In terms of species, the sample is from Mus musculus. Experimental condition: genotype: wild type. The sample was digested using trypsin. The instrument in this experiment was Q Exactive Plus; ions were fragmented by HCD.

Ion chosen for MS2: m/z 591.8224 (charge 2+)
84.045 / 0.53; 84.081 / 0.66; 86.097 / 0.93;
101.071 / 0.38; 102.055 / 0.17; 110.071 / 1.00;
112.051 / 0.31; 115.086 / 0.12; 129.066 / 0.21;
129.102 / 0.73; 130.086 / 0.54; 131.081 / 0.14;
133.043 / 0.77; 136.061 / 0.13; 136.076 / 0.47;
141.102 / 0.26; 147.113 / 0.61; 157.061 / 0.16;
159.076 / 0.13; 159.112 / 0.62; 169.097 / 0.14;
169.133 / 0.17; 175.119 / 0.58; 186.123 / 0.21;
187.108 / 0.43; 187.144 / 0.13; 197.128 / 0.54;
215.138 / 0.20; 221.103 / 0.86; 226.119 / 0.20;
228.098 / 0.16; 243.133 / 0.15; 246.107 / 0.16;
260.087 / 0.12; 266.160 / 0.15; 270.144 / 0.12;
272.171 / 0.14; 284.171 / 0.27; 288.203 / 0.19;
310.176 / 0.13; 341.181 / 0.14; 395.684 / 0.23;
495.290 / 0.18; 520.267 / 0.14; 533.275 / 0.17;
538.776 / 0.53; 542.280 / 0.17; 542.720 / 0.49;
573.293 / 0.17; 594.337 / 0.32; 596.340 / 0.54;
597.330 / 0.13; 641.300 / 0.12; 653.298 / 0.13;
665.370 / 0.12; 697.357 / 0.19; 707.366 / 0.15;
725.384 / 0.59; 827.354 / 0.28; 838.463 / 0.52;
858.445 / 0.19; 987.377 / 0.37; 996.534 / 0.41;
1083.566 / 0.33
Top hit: VSGTLETK[Carbamidomethyl]YK (good, 90%)
Modified residues: carbamidomethylation on K8
Elemental formula: C52H87N13O18
Monoisotopic mass: 1181.6292 Da
Precursor mass error: +0.9 ppm
Share of listed intensity explained: 45%
From protein: Non-selective voltage-gated ion channel VDAC2 (Vdac2, Q60930)
Location: 66-75
Species: Mus musculus
Fragment assignments: imm. E-18 = 84.045 | imm. K-17 = 84.081 | imm. L/I = 86.097 | imm. E = 102.055 | y1-18 = 129.102 | y1-17 = 130.086 | imm. Y = 136.076 | y1 = 147.113 | a2 = 159.112 | b2-18 = 169.097 | b2 = 187.108 | b3-18 = 226.119 | int. SGT-18 = 228.098 | int. SGT = 246.107 | y2 = 310.176 | y3 = 495.290 | y4 = 596.340 | y5-18 = 707.366 | y5 = 725.384 | y6 = 838.463 | y8 = 996.534 | y9 = 1083.566